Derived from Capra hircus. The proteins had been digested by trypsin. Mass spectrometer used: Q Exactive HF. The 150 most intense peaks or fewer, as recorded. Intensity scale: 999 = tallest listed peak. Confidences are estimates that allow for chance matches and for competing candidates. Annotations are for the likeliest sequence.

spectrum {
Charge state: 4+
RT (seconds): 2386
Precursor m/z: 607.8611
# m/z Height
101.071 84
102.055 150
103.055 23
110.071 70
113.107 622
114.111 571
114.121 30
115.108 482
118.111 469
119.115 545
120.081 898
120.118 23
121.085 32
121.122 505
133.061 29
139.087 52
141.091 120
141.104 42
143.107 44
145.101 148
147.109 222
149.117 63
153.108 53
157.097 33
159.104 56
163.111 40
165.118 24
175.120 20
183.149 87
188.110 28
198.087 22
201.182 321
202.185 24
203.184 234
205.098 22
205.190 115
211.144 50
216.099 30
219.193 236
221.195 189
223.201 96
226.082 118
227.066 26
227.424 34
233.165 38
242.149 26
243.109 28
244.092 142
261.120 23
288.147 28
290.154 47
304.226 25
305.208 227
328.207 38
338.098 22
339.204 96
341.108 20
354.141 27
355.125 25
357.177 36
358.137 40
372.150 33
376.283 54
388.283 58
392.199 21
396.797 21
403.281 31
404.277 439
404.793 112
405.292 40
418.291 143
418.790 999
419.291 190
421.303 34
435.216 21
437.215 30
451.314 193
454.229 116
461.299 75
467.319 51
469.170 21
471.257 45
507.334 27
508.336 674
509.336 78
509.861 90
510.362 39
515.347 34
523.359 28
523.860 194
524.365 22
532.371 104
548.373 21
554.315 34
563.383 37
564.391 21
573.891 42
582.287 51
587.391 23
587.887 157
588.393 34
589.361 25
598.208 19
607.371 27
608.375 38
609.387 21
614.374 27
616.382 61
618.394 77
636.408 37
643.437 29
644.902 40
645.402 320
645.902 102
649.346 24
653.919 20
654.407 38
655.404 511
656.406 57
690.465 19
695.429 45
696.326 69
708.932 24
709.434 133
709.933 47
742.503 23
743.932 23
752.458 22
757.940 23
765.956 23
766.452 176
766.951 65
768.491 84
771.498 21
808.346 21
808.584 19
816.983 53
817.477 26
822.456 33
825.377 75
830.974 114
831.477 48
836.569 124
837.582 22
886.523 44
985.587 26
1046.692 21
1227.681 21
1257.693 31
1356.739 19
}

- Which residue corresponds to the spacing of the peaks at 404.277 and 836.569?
  For a gap of 432.292, the match is lysine (K) with an iTRAQ 8-plex tag, with residue mass 432.300.

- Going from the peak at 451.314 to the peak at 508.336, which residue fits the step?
  Observed difference: 57.022. Matching residue: glycine (G). Residue mass: 57.021.

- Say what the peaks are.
  m/z 418.790: b2(2+)
m/z 508.336: y2
m/z 113.107: reporter
m/z 114.111: reporter
m/z 119.115: reporter
m/z 655.404: y3
m/z 121.122: reporter
m/z 115.108: reporter
m/z 118.111: reporter
m/z 404.277: b1
m/z 645.402: b6(2+)
m/z 305.208: whole tag
m/z 523.860: b4(2+)
m/z 451.314: y1
m/z 419.291: b2(2+)+i
m/z 766.452: b8(2+)
m/z 587.887: b5(2+)
m/z 102.055: E immonium
m/z 244.092: QD internal
m/z 709.434: b7(2+)
m/z 836.569: b2
m/z 454.229: PLQD internal
m/z 830.974: b9(2+)
m/z 645.902: b6(2+)+i
m/z 183.149: PL-CO internal
m/z 768.491: y4
m/z 101.071: Q immonium
m/z 509.336: y2+i
m/z 696.326: PLQDQN internal
m/z 766.951: b8(2+)+i
m/z 656.406: y3+i
m/z 376.283: a1
m/z 467.319: b3(2+)
m/z 582.287: PLQDQ internal
m/z 211.144: PL internal
m/z 831.477: b9(2+)+i
m/z 709.933: b7(2+)+i
m/z 358.137: DQN internal
m/z 328.207: y3(2+)
m/z 357.177: LQD internal
m/z 588.393: b5(2+)+i
m/z 515.347: b4-NH3(2+)
m/z 822.456: b9-NH3(2+)
m/z 372.150: QDQ internal
m/z 114.121: reporter
m/z 643.437: K[+304.2054]PL internal
m/z 243.109: QN internal
m/z 242.149: LQ internal
m/z 757.940: b8-NH3(2+)
m/z 120.118: reporter
m/z 524.365: b4(2+)+i
m/z 771.498: K[+304.2054]PLQ internal
m/z 808.584: a2

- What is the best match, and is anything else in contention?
  [+304.2054]-VK[+304.2054]PLQDQNELFGK[+304.2054] (prob. 99%)

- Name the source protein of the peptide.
  Splicing factor 3a subunit 3 (SF3A3, A0A452FFE9), residues 200 to 212 (other genes whose proteins hold it: 1).